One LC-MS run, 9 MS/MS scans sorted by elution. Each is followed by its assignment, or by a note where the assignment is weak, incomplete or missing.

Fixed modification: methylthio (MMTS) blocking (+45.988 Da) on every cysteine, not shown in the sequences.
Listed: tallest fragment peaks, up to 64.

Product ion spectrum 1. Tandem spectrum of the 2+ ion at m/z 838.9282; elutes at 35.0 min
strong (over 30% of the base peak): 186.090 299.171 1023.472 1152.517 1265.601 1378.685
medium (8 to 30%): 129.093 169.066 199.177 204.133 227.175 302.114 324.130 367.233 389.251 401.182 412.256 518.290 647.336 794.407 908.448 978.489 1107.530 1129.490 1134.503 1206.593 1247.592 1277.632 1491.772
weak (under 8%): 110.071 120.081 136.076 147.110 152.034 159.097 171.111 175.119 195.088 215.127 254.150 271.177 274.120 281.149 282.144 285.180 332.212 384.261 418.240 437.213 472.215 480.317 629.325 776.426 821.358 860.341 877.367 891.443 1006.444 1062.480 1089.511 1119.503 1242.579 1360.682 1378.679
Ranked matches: {"GQLLLEN(+0.98)NFEEGKGK": "98%"}
Explained intensity: 62%
Neutral mass: 1675.842 Da
Peak annotations:
  204.133 y(2)
  389.251 y(4)
  518.290 y(5)
  647.336 y(6)
  794.407 y(7)
  908.448 y(8)
  1023.472 y(9)
  1152.517 y(10)
  1265.601 y(11)
  1378.685 y(12)
  1491.772 y(13)
  186.090 b(2)
  299.171 b(3)
  412.256 b(4)
  629.325 y(6)-H2O
  1006.444 y(9)-NH3
  1134.503 y(10)-H2O
  1247.592 y(11)-H2O
  1360.682 y(12)-H2O
  282.144 b(3)-NH3
  271.177 a(3)
  384.261 a(4)
  227.175 internal-LL
  120.081 Imm-F

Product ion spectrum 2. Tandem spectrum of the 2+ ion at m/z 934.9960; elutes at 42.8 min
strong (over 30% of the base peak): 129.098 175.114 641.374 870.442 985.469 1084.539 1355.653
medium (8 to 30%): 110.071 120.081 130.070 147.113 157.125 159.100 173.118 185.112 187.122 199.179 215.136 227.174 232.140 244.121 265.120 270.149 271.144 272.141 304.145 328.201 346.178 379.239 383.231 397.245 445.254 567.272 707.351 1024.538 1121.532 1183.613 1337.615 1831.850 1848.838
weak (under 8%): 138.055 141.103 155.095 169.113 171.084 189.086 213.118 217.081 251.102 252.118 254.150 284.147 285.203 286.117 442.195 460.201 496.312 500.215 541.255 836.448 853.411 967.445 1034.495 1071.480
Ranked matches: {"LITSVGDVVN(+0.98)NDPVVGNR": "99%"}
Explained intensity: 48%
Protein: Alpha-1,4 glucan phosphorylase (PYGL, A0AAD8CXU4)
Residues: 618-635
Neutral mass: 1867.977 Da
Peak annotations:
  346.178 y(3)
  445.254 y(4)
  641.374 y(6)
  870.442 y(8)
  985.469 y(9)
  1084.539 y(10)
  1183.613 y(11)
  1355.653 y(13)
  227.174 b(2)
  853.411 y(8)-NH3
  967.445 y(9)-H2O
  397.245 b(4)-H2O
  496.312 b(5)-H2O
  199.179 a(2)
  189.086 internal-TS

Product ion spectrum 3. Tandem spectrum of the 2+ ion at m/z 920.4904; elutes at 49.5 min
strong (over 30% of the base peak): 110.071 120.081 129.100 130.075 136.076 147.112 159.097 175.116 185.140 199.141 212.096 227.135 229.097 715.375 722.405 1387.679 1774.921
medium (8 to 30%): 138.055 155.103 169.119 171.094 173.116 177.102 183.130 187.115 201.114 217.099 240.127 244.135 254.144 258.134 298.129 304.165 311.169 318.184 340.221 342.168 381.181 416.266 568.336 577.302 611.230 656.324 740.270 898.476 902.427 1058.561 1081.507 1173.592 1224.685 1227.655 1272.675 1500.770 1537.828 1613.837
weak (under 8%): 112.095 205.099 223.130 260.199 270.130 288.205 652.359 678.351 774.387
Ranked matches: {"(+26.02)-TVLLDVDNTKPSDLQR": "75%"}
Neutral mass: 1838.966 Da
Peak annotations:
  175.116 y(1)
  416.266 y(3)
  715.375 y(6)
  1058.561 y(9)
  1173.592 y(10)
  1272.675 y(11)
  1387.679 y(12)
  1500.770 y(13)
  1613.837 y(14)
  227.135 b(2)
  340.221 b(3)
  568.336 b(5)
  1537.828 b(14)
  199.141 a(2)

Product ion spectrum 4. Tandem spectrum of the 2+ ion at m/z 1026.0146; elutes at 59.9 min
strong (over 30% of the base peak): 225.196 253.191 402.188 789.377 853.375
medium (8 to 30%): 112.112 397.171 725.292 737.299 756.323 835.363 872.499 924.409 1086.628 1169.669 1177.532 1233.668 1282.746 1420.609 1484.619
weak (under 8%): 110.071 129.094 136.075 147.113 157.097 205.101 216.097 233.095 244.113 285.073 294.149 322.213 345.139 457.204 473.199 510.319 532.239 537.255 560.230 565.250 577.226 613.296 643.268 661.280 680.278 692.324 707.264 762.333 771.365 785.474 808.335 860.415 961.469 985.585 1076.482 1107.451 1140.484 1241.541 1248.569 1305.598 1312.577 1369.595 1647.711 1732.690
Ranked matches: {"TMTNEQLM(+15.99)TISAGFHLLK": "90%"}
Explained intensity: 15%
Protein: Serum albumin 2 (EOD39_11471, A0A662YVA5)
Residues: 602-619
Neutral mass: 2050.015 Da
Peak annotations:
  147.113 y(1)
  785.474 y(7)
  872.499 y(8)
  985.585 y(9)
  1086.628 y(10)
  1233.668 y(11)
  233.095 b(2)
  577.226 b(5)
  1169.669 y(11)-CH4SO
  1282.746 y(12)-CH4SO
  1248.569 b(11)-H2O
  205.101 a(2)
  110.071 Imm-H

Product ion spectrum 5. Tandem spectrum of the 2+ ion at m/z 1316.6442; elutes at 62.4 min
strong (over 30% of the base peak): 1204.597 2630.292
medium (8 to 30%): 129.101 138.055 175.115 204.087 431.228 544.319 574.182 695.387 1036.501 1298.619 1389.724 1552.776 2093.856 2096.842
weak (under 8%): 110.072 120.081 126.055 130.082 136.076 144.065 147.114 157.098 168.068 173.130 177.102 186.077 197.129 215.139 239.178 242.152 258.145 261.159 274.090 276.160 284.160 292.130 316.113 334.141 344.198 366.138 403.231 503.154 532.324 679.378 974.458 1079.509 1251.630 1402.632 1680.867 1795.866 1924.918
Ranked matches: {"SPVFLYEDQYGKPAPEDYPLFR isolated at M+1": "99%"}
Explained intensity: 39%
Neutral mass: 2631.274 Da (M+1 peak)
Peak annotations:
  532.324 y(4)
  695.387 y(5)
  1036.501 y(8)
  1204.597 y(10)
  1389.724 y(12)
  1552.776 y(13)
  1795.866 y(15)
  1924.918 y(16)
  284.160 b(3)
  431.228 b(4)
  544.319 b(5)
  1079.509 b(9)
  157.098 a(2)
  403.231 a(4)
  344.198 internal-PVF
  120.081 Imm-F
  136.076 Imm-Y

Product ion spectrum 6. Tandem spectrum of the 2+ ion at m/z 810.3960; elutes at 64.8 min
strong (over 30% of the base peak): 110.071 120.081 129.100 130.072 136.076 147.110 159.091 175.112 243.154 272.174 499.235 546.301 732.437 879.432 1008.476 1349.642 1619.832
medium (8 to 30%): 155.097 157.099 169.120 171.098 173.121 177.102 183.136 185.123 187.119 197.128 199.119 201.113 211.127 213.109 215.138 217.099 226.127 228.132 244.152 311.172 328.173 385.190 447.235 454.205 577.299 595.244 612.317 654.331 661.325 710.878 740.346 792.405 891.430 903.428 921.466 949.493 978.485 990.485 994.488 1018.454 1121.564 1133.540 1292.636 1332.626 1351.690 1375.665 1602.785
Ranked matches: {"(+26.02)-MLGGNIEFADVGSQR": "90%"}
Explained intensity: 33%
Protein: Beta-Ala-His dipeptidase (EOD39_5333, A0A444UEL7)
Residues: 62-76
Neutral mass: 1618.777 Da
Peak annotations:
  447.235 y(4)
  546.301 y(5)
  661.325 y(6)
  879.432 y(8)
  1008.476 y(9)
  1121.564 y(10)
  1292.636 y(12)
  1349.642 y(13)
  328.173 b(3)
  385.190 b(4)
  499.235 b(5)
  612.317 b(6)
  1332.626 y(13)-NH3
  243.154 a(2)
  120.081 Imm-F

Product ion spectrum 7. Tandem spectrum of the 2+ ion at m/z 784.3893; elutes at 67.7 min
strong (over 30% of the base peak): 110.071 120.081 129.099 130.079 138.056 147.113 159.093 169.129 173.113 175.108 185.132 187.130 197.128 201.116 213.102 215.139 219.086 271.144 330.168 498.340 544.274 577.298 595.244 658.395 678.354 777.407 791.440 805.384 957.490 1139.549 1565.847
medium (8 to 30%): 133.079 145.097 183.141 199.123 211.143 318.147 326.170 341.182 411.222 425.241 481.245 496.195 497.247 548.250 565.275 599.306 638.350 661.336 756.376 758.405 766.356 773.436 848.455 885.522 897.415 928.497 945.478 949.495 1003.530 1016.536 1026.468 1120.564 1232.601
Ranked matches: {"TIDVLETSCNVLSK": "90%"}
Explained intensity: 12%
Neutral mass: 1566.764 Da
Peak annotations:
  147.113 y(1)
  897.415 y(8)
  1026.468 y(9)
  1139.549 y(10)
  215.139 b(2)
  330.168 b(3)
  197.128 b(2)-H2O
  411.222 b(4)-H2O

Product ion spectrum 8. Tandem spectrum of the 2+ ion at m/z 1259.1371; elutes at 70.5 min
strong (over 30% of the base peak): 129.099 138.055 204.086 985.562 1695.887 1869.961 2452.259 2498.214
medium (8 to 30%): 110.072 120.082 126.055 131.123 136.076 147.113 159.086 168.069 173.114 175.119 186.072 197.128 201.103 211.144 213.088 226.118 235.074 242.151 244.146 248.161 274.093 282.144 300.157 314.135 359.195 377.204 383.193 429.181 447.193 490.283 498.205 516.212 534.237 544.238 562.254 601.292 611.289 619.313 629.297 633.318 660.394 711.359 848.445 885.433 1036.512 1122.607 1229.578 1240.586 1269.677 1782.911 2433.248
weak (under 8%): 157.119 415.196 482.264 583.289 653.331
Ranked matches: {"EAVM(+15.99)SISSPESLFHPIDGILETK isolated at M+1": "99%"}
Explained intensity: 50%
Neutral mass: 2516.260 Da (M+1 peak)
Peak annotations:
  147.113 y(1)
  248.161 y(2)
  377.204 y(3)
  490.283 y(4)
  660.394 y(6)
  985.562 y(9)
  1122.607 y(10)
  1269.677 y(11)
  1695.887 y(15)
  848.445 y(15)^2
  1782.911 y(16)
  1869.961 y(17)
  300.157 b(3)
  447.193 b(4)
  359.195 y(3)-H2O
  282.144 b(3)-H2O
  383.193 b(4)-CH4SO
  429.181 b(4)-H2O
  516.212 b(5)-H2O
  629.297 b(6)-H2O
  1229.578 b(12)-H2O
  211.144 internal-PI
  235.074 internal-M(+15.99)S
  314.135 internal-SPE
  110.072 Imm-H
  120.082 Imm-F

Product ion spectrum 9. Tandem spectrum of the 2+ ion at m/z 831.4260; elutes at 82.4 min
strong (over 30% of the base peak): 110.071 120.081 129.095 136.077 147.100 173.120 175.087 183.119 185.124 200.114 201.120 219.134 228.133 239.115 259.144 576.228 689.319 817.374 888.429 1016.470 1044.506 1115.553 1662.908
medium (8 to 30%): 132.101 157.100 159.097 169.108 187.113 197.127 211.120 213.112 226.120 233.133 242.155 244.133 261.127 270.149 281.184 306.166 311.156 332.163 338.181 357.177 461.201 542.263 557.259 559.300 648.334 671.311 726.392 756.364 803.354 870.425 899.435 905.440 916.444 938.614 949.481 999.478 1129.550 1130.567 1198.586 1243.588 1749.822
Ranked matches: {"LNPYAEDLQAQLSSL": "99%"}
Explained intensity: 26%
Protein: Apolipoprotein A-IV (apoeb, A0AAD8CTK5)
Residues: 228-242
Neutral mass: 1660.837 Da
Peak annotations:
  132.101 y(1)
  219.134 y(2)
  306.166 y(3)
  228.133 b(2)
  803.354 b(7)
  916.444 b(8)
  1044.506 b(9)
  1115.553 b(10)
  1243.588 b(11)
  201.120 y(2)-H2O
  542.263 b(5)-NH3
  671.311 b(6)-NH3
  332.163 internal-PYA
  357.177 internal-DLQ
  461.201 internal-PYAE
  576.228 internal-PYAED
  136.077 Imm-Y

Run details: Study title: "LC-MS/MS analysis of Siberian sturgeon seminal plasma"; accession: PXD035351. Taxonomy: Acipenser baerii. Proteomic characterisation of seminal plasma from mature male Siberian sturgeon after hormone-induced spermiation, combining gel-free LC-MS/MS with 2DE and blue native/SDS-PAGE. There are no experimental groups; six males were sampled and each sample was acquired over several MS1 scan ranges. Seminal plasma by double centrifugation, 3 kDa concentration; TCEP reduction, MMTS alkylation, trypsin digestion, HLB desalting; Evosep One with C18 column, Orbitrap Exploris 480 DDA HCD, four MS1 ranges (350-600, 600-800, 800-1400, 350-1400 m/z). Recorded for this sample: material: seminal plasma; treatment: LH-RH injection. Digest: trypsin. Spectrometer: Orbitrap Exploris 480.